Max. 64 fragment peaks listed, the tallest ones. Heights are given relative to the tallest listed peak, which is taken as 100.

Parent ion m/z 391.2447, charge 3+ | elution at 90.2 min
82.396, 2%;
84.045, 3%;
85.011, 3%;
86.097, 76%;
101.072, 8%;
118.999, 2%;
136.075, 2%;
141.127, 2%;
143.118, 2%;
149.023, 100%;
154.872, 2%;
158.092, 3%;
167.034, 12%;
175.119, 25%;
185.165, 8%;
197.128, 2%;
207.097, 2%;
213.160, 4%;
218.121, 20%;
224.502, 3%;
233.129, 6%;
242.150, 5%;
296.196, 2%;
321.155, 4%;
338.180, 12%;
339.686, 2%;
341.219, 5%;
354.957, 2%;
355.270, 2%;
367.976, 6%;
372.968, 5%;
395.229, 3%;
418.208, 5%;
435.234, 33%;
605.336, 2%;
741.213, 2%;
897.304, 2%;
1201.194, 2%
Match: VLQLLGLPYR
Probability correct: 0.99
PTMs: none; Elemental formula: C56H94N14O13; Error: -0.2 ppm; Share of listed intensity explained: 57%; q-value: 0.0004; Neutral mass: 1170.712 Da
Fragment matches: 86.097 = L/I immonium, 435.234 = y3, 175.119 = y1, 218.121 = y3^2, 338.180 = y2, 101.072 = Q immonium, 185.165 = a2, 341.219 = b3, 242.150 = int LQ, 418.208 = y3-17, 321.155 = y2-17, 213.160 = b2, 84.045 = Q-17 immonium, 158.092 = y1-17, 605.336 = y5, 136.075 = Y immonium

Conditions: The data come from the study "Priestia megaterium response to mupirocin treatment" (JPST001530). The material is from Priestia megaterium NBRC 15308 = ATCC 14581. Conditions of this sample: strain: NBRC 15308 (ATCC 14581). Digest: trypsin. The instrument used was Q Exactive.